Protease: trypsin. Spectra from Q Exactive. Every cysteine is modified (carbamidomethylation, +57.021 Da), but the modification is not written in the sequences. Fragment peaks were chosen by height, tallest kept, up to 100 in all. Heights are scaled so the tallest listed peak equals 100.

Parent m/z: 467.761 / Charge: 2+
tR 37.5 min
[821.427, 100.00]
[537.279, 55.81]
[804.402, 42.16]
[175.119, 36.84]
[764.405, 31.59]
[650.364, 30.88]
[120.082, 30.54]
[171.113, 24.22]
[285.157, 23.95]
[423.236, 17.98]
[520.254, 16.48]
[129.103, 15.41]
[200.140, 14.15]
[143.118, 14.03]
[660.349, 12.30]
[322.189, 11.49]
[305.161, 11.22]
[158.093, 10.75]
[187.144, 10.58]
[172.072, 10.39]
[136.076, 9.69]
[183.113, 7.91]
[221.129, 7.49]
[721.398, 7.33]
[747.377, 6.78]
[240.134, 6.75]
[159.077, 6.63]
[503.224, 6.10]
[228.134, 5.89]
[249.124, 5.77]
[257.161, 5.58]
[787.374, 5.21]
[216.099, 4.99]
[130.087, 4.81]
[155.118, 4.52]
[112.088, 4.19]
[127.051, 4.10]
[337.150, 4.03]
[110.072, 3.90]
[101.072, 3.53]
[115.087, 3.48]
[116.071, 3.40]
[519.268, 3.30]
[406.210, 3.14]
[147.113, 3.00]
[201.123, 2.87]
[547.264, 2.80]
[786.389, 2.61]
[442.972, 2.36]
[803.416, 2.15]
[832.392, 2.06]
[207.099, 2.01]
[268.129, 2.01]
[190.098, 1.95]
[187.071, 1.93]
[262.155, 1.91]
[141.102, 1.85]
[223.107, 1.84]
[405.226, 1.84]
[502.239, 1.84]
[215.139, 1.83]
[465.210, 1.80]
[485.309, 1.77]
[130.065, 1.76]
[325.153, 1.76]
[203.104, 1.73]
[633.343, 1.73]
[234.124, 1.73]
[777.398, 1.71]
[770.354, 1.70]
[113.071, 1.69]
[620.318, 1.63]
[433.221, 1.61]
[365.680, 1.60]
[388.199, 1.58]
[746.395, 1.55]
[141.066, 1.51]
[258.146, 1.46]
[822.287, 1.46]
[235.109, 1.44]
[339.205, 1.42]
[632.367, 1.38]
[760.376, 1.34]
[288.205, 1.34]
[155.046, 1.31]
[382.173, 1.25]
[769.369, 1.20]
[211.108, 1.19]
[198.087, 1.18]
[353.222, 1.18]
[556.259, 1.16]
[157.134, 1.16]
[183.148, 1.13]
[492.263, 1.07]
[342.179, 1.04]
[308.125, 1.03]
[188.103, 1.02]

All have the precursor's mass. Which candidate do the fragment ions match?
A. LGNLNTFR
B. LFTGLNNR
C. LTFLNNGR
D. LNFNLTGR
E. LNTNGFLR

A, peptide LGNLNTFR. Number of matched b and y ions: 9 for A, 2 for B, 3 for C, 3 for D and 4 for E.

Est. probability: 0.99
Ion assignments: 112.088 = immonium R-NH3, 120.082 = immonium F, 143.118 = a2, 158.093 = y1-NH3, 171.113 = b2, 172.072 = int(GN), 175.119 = y1, 188.103 = int(NT-CO), 198.087 = int(NT-H2O), 200.140 = int(NL-CO), 216.099 = int(NT), 221.129 = int(TF-CO), 228.134 = int(NL), 249.124 = int(TF), 257.161 = a3, 268.129 = b3-NH3, 285.157 = b3, 305.161 = y2-NH3, 322.189 = y2, 342.179 = int(NLN), 405.226 = y3-H2O, 406.210 = y3-NH3, 423.236 = y3, 519.268 = y4-H2O, 520.254 = y4-NH3, 537.279 = y4, 633.343 = y5-NH3, 650.364 = y5, 746.395 = y6-H2O, 747.377 = y6-NH3, 764.405 = y6, 803.416 = y7-H2O, 804.402 = y7-NH3, 821.427 = y7